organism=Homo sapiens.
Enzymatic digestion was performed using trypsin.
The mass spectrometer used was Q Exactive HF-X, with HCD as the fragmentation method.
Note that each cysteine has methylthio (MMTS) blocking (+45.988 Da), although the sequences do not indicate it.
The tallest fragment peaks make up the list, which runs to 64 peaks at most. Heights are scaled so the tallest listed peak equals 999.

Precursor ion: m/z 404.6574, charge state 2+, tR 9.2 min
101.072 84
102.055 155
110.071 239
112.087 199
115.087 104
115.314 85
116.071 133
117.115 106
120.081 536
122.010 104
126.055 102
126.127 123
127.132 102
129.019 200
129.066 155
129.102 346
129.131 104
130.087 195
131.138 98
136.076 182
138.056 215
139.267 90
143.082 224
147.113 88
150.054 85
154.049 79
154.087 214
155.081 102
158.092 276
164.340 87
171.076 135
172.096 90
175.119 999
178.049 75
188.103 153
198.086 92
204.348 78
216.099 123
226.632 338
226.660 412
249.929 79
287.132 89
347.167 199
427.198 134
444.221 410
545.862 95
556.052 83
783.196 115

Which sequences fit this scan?
NTCPGDR, 0.90

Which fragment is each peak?
  112.087 immonium R-NH3
  158.092 y1-NH3+
  175.119 y1+
  188.103 a2+
  198.086 b2-H2O+
  216.099 b2+
  347.167 y3+
  427.198 y4-NH3+
  444.221 y4+

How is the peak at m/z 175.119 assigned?
The signal at m/z 175.119 is annotated y1+: the last residue (R), charge 1+.

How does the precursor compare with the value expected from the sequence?
The calculated m/z is 404.6575, so the error is -0.1 ppm.